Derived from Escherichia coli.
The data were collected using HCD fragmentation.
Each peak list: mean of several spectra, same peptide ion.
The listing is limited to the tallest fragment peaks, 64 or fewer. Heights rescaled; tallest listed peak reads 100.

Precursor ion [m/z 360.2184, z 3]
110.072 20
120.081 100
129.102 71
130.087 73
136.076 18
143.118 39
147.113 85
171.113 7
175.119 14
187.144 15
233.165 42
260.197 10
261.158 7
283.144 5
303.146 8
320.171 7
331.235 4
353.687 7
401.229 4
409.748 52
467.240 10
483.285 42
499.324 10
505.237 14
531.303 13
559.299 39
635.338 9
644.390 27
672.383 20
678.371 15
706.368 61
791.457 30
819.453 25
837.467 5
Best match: LFYRPAAIK
Assignment confidence: 99%
Modified residues: none | Chemical formula: C53H83N13O11 | Theoretical neutral mass: 1077.6335 Da | Cleavages seen: 6 of 8 | Order not shown by the fragments: Y3-R4, P5-A6
Fragment ions:
110.072 20 unassigned
120.081 100 Imm-F
129.102 71 y1-18
130.087 73 y1-17
136.076 18 Imm-Y
143.118 39 unassigned
147.113 85 y1
171.113 7 unassigned
175.119 14 unassigned
187.144 15 unassigned
233.165 42 a2
260.197 10 y2
261.158 7 b2
283.144 5 unassigned
303.146 8 unassigned
320.171 7 internal-YR
331.235 4 y3
353.687 7 unassigned
401.229 4 b7-18^2
409.748 52 y7^2
467.240 10 internal-FYR
483.285 42 y8^2
499.324 10 y5
505.237 14 unassigned
531.303 13 unassigned
559.299 39 unassigned
635.338 9 unassigned
644.390 27 unassigned
672.383 20 unassigned
678.371 15 unassigned
706.368 61 unassigned
791.457 30 a7
819.453 25 b7
837.467 5 unassigned